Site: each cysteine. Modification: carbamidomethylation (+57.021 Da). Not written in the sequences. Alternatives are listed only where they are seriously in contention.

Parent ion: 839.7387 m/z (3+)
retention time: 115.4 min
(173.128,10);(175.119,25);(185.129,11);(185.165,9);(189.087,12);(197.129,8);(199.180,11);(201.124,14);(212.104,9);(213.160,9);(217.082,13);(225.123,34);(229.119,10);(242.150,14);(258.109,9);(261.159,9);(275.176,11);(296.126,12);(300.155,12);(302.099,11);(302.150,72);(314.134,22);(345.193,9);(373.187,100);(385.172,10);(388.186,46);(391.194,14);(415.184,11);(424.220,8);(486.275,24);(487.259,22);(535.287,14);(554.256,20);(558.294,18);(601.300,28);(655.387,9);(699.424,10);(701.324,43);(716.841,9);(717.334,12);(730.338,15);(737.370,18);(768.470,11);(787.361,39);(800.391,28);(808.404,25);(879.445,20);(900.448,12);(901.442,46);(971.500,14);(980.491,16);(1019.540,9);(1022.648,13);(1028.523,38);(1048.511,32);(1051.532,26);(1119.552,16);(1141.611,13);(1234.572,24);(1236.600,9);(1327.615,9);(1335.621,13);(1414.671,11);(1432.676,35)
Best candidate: (+26.02)-AGFALDEGIANPTDAFTVFYSER - strong, 90%
PTMs: an acetaldehyde adduct on the N-terminus
Calculated mass: 2516.1860 Da
Error: +3.3 ppm
Matched intensity: 63%
Backbone bonds with an ion: 18 of 22
Source protein: Aminoacylase-1 (ACY1, Q03154)
Protein positions: 169-191
Precursor neutral mass: 2516.194 Da
Matched peaks:
m/z 173.13: int(TV-CO)
m/z 175.12: y(1)
m/z 185.13: int(AL)
m/z 189.09: int(TD-CO)
m/z 201.12: int(TV)
m/z 212.10: int(NP)
m/z 217.08: int(TD)
m/z 229.12: int(LD)
m/z 242.15: int(GIA)
m/z 296.13: int(PTD-H2O)
m/z 300.16: int(ALD)
m/z 302.10: int(DEG)
m/z 302.15: b(3)
m/z 314.13: int(PTD)
m/z 345.19: a(4)
m/z 373.19: b(4)
m/z 385.17: int(PTDA)
m/z 391.19: y(3)
m/z 415.18: int(LDEG)
m/z 486.28: b(5)
m/z 554.26: y(4)
m/z 601.30: b(6)
m/z 701.32: y(5)
m/z 716.84: y(12) 2+
m/z 730.34: b(7)
m/z 787.36: b(8)
m/z 800.39: y(6)
m/z 900.45: b(9)
m/z 901.44: y(7)
m/z 1048.51: y(8)
m/z 1119.55: y(9)
m/z 1234.57: y(10)
m/z 1335.62: y(11)
m/z 1414.67: y(12)-H2O
m/z 1432.68: y(12)

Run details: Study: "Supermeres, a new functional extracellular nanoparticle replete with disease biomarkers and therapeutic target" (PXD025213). Taxonomy: Homo sapiens. The protease used was trypsin. Spectra from Q Exactive Plus, fragmentation method HCD.